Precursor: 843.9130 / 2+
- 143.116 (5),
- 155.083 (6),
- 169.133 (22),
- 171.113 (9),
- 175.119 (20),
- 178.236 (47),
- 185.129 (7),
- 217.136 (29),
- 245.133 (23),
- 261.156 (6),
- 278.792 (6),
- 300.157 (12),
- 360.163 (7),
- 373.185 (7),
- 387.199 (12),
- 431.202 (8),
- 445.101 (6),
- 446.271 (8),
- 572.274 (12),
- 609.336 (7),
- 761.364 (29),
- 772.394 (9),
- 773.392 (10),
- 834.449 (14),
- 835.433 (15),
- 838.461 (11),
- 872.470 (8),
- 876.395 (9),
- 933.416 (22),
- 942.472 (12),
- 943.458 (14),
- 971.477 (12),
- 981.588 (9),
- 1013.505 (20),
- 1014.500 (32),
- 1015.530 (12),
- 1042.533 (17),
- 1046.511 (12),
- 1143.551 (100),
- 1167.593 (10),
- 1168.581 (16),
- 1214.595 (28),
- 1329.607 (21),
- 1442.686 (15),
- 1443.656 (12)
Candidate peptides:
1. LMLDAPLGDWSTPDR, 0.99
Chemical formula: C74H115N19O24S
Calculated monoisotopic mass: 1685.8083 Da
Bond coverage: 10 of 14
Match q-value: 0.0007
From protein: Uncharacterized protein (I4F81_002629, A0ACC3BR98)
Measured neutral mass: 1685.811 Da
Residues the ladder does not order: L1-M2, W10-T12, P13-D14
Peak assignments:
- 143.116 (5) (?),
- 155.083 (6) (?),
- 169.133 (22) (?),
- 171.113 (9) (internal LG),
- 175.119 (20) (y1),
- 178.236 (47) (?),
- 185.129 (7) (?),
- 217.136 (29) (a2),
- 245.133 (23) (b2),
- 261.156 (6) (?),
- 278.792 (6) (?),
- 300.157 (12) (internal LDA),
- 360.163 (7) (internal MLD),
- 373.185 (7) (?),
- 387.199 (12) (y3),
- 431.202 (8) (internal MLDA),
- 445.101 (6) (?),
- 446.271 (8) (?),
- 572.274 (12) (y10++),
- 609.336 (7) (?),
- 761.364 (29) (y6),
- 772.394 (9) (?),
- 773.392 (10) (?),
- 834.449 (14) (?),
- 835.433 (15) (?),
- 838.461 (11) (?),
- 872.470 (8) (?),
- 876.395 (9) (y7),
- 933.416 (22) (y8),
- 942.472 (12) (?),
- 943.458 (14) (?),
- 971.477 (12) (?),
- 981.588 (9) (?),
- 1013.505 (20) (?),
- 1014.500 (32) (?),
- 1015.530 (12) (?),
- 1042.533 (17) (?),
- 1046.511 (12) (y9),
- 1143.551 (100) (y10),
- 1167.593 (10) (?),
- 1168.581 (16) (?),
- 1214.595 (28) (y11),
- 1329.607 (21) (y12),
- 1442.686 (15) (y13),
- 1443.656 (12) (?)

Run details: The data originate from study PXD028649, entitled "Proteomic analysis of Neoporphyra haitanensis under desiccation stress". The sample was obtained from Pyropia haitanensis. Recorded for this sample: material: thalli; treatment: desiccation to 5% relative water content. Cleaved with trypsin. Mass spectrometer: Orbitrap Fusion Lumos. Fragmentation method: HCD.